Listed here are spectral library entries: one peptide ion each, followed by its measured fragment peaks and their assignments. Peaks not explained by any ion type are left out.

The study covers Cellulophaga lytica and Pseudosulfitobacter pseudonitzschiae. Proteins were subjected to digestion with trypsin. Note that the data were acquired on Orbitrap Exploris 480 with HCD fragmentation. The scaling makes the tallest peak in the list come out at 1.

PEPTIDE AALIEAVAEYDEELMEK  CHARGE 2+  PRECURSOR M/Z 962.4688
x:129.102; intensity:0.52; id:y1-H2O
x:256.165; intensity:0.89; id:b3
x:314.172; intensity:0.20; id:internal IEA
x:498.292; intensity:0.28; id:b5
x:520.279; intensity:0.20; id:y4
x:569.331; intensity:0.28; id:b6
x:1056.455; intensity:0.36; id:y8
x:1185.498; intensity:0.28; id:y9
x:1256.535; intensity:1.00; id:y10
x:1426.650; intensity:0.30; id:y12
x:1427.647; intensity:0.32; id:y12 isotope
x:1555.694; intensity:0.29; id:y13
x:1556.692; intensity:0.30; id:y13 isotope
Chance of being right: 99%

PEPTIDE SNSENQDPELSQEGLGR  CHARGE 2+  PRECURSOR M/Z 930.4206
x:202.082; intensity:0.07; id:b2
x:232.141; intensity:0.10; id:y2
x:289.114; intensity:0.05; id:b3
x:358.136; intensity:0.06; id:internal NQD
x:400.147; intensity:0.04; id:b4-H2O
x:402.247; intensity:0.12; id:y4
x:418.157; intensity:0.04; id:b4
x:515.176; intensity:0.05; id:b5-NH3
x:531.290; intensity:0.09; id:y5
x:532.199; intensity:0.06; id:b5
x:543.282; intensity:0.04; id:y10(2+)
x:643.229; intensity:0.05; id:b6-NH3
x:659.350; intensity:0.08; id:y6
x:746.380; intensity:0.29; id:y7
x:758.260; intensity:0.07; id:b7-NH3
x:775.285; intensity:0.08; id:b7
x:859.465; intensity:0.13; id:y8
x:988.505; intensity:0.04; id:y9
x:1067.542; intensity:0.06; id:y10-H2O
x:1068.529; intensity:0.05; id:y10-NH3
x:1085.559; intensity:1.00; id:y10
x:1200.587; intensity:0.31; id:y11
x:1311.623; intensity:0.05; id:y12-NH3
x:1328.649; intensity:0.08; id:y12
x:1442.690; intensity:0.09; id:y13
Chance of being right: 99%

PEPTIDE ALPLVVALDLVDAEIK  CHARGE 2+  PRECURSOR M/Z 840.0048
x:147.113; intensity:0.07; id:y1
x:157.134; intensity:0.12; id:a2
x:183.149; intensity:0.35; id:internal LP-CO
x:185.128; intensity:0.07; id:b2
x:211.144; intensity:0.69; id:internal LP
x:260.197; intensity:0.08; id:y2
x:282.182; intensity:0.21; id:b3
x:310.213; intensity:0.69; id:internal PLV
x:367.273; intensity:0.08; id:a4
x:395.264; intensity:0.18; id:b4
x:409.282; intensity:0.25; id:internal PLVV
x:460.276; intensity:0.16; id:y4
x:466.338; intensity:0.07; id:a5
x:480.319; intensity:0.26; id:internal PLVVA
x:494.335; intensity:0.26; id:b5
x:575.304; intensity:0.18; id:y5
x:593.404; intensity:0.19; id:b6
x:664.445; intensity:0.10; id:b7
x:674.373; intensity:0.16; id:y6
x:747.944; intensity:0.24; id:y14(2+)
x:787.459; intensity:0.21; id:y7
x:902.485; intensity:0.44; id:y8
x:1015.568; intensity:0.56; id:y9
x:1086.605; intensity:0.85; id:y10
x:1185.674; intensity:1.00; id:y11
x:1284.743; intensity:0.49; id:y12
x:1494.891; intensity:0.11; id:y14
Chance of being right: 99%

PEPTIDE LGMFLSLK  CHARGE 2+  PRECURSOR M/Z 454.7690
x:104.053; intensity:0.22; id:imm(M)
x:120.081; intensity:0.06; id:imm(F)
x:129.102; intensity:0.06; id:y1-H2O
x:130.086; intensity:0.03; id:y1-NH3
x:143.118; intensity:0.07; id:a2
x:147.113; intensity:0.09; id:y1
x:171.113; intensity:0.13; id:b2
x:189.069; intensity:0.02; id:internal GM
x:233.165; intensity:0.02; id:internal FL-CO
x:251.121; intensity:0.04; id:internal MF-CO
x:260.197; intensity:0.07; id:y2
x:261.161; intensity:0.02; id:internal FL
x:279.115; intensity:0.03; id:internal MF
x:302.153; intensity:0.02; id:b3
x:330.183; intensity:0.03; id:internal FLS-H2O
x:336.138; intensity:0.09; id:internal GMF
x:347.229; intensity:0.20; id:y3
x:348.190; intensity:0.03; id:internal FLS
x:369.715; intensity:0.02; id:y6(2+)
x:392.200; intensity:0.02; id:internal MFL
x:421.227; intensity:0.02; id:a4
x:449.223; intensity:0.03; id:b4
x:460.314; intensity:0.17; id:y4
x:479.230; intensity:0.02; id:internal MFLS
x:607.382; intensity:0.35; id:y5
x:631.329; intensity:0.02; id:b6-H2O
x:738.422; intensity:0.29; id:y6
x:777.438; intensity:0.02; id:y7-H2O
x:795.444; intensity:1.00; id:y7
Chance of being right: 99%